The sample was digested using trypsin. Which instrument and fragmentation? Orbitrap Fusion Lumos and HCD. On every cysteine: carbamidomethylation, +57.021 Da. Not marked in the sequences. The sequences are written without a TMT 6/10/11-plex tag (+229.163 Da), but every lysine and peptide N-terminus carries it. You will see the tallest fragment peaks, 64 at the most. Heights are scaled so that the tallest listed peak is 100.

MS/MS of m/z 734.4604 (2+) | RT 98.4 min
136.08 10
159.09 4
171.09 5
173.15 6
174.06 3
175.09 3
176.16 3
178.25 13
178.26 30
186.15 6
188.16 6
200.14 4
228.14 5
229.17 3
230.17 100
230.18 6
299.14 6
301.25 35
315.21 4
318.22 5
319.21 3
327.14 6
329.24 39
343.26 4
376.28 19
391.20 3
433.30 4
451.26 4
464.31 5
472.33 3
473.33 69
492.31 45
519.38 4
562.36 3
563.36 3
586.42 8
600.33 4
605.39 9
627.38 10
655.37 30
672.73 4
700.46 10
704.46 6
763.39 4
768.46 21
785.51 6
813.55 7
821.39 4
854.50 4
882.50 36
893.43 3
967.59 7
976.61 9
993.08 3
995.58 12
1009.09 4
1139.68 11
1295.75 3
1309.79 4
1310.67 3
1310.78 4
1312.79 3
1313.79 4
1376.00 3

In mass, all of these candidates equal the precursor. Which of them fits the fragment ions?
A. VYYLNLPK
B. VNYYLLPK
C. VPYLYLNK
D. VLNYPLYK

A
Matched ions (b and y): 13 for A, 7 for B, 3 for C and 3 for D.

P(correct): 99%
Annotated peaks:
| m/z | ion |
|---|---|
| 376.28 | y1 |
| 473.33 | y2 |
| 586.42 | y3 |
| 700.46 | y4 |
| 813.55 | y5 |
| 976.61 | y6 |
| 1139.68 | y7 |
| 329.24 | b1 |
| 492.31 | b2 |
| 655.37 | b3 |
| 768.46 | b4 |
| 882.50 | b5 |
| 995.58 | b6 |
| 301.25 | a1 |
| 464.31 | a2 |
| 627.38 | a3 |
| 854.50 | a5 |
| 967.59 | a6 |
| 200.14 | int(LN-CO) |
| 228.14 | int(LN) |
| 299.14 | int(YY-CO) |
| 327.14 | int(YY) |
| 391.20 | int(YLN) |
| 136.08 | imm Y |
| 230.17 | intact tag |